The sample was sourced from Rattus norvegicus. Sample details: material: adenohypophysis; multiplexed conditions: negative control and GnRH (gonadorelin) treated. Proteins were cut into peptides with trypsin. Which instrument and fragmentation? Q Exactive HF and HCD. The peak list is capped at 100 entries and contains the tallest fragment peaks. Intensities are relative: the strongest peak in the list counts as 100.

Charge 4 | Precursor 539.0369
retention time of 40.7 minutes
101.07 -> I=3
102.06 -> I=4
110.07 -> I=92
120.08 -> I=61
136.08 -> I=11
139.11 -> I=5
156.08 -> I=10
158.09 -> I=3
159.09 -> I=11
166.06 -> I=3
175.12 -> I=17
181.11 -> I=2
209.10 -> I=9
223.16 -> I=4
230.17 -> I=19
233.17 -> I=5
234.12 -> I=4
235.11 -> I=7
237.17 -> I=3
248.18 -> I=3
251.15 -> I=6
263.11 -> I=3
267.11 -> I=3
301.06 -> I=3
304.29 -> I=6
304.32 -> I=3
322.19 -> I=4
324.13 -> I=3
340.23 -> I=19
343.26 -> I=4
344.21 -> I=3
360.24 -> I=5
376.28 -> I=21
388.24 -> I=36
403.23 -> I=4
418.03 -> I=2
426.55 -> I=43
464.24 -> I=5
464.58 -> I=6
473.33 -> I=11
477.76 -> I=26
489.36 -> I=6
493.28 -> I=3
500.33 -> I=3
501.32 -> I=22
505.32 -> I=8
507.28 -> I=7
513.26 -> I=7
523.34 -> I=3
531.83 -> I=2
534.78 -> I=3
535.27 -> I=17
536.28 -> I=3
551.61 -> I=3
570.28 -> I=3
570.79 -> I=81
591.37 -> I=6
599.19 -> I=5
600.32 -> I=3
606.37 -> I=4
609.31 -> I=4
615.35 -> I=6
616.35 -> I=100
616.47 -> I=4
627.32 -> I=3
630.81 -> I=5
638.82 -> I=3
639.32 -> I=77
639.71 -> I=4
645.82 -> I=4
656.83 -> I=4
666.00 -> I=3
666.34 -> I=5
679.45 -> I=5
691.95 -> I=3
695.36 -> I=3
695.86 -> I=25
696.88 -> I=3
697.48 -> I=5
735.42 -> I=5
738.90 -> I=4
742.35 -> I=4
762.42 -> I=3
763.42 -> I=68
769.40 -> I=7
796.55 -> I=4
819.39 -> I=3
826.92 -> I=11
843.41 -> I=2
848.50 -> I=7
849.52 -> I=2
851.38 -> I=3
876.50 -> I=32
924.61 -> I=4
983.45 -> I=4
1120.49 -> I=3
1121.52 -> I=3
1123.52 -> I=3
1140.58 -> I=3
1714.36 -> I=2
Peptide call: (+229.16)-GTIN(+0.98)FLHADC(+57.02)DK(+229.16)FR (confidence 99%)
Monoisotopic mass: 2152.1141 Da | Precursor error: +2.0 ppm | Share of listed intensity explained: 75% | Backbone bonds with an ion: 11 of 13 | Source protein: Endoplasmic reticulum resident protein 44 (Erp44, A6KJF6) | Protein's organism: Rattus norvegicus | Precursor neutral mass: 2152.118 Da | Stretches of unproven order: G1-T2, C10-D11
Fragment matches: {"175.12": "y1 +R", "322.19": "y2 +F", "679.45": "y3 +K(+229.16)", "340.23": "y3++", "477.76": "y5++ +C(+57.02)D", "535.27": "y6++ +D", "1140.58": "y7 +A", "570.79": "y7++", "639.32": "y8++ +H", "426.55": "y8+++", "695.86": "y9++ +L", "464.24": "y9+++", "769.40": "y10++ +F", "513.26": "y10+++", "551.61": "y11+++ +N(+0.98)", "388.24": "b2 +(+229.16)-GT", "501.32": "b3 +I", "616.35": "b4 +N(+0.98)", "763.42": "b5 +F", "876.50": "b6 +L", "507.28": "b7++ +H", "600.32": "b9++ +AD", "158.09": "y1-NH3", "630.81": "y8-NH3++", "360.24": "a2", "473.33": "a3", "735.42": "a5", "848.50": "a6", "534.78": "prec-NH3++++", "181.11": "internal HA-CO", "209.10": "internal HA", "223.16": "internal LH-CO", "251.15": "internal LH", "324.13": "internal HAD", "110.07": "immonium H", "120.08": "immonium F", "230.17": "whole tag", "464.58": "y9+++ isotope"}